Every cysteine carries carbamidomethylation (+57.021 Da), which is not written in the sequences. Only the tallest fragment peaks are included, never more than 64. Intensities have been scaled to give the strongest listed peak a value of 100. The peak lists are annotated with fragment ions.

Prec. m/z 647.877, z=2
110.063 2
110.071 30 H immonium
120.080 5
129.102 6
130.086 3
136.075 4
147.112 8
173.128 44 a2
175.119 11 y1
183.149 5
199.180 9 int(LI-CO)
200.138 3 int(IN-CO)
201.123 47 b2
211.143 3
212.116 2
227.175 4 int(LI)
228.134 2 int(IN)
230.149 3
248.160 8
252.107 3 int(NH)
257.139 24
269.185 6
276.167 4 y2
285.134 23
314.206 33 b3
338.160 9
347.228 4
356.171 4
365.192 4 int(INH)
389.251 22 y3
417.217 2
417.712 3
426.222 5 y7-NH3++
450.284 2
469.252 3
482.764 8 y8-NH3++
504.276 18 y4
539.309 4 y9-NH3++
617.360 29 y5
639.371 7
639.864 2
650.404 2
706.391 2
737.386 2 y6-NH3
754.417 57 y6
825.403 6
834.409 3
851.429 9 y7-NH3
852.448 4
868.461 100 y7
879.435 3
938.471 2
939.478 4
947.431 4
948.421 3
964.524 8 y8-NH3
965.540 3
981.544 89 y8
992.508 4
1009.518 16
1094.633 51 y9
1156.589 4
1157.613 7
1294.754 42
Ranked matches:
* SLIINHLDLTR: 99%
PTMs: none
Elemental formula: C57H99N17O17
Theoretical neutral mass: 1293.7405 Da
Observed mass: 1293.739 Da

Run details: Protease used: trypsin. Measurements were performed with Orbitrap Fusion Lumos as the instrument.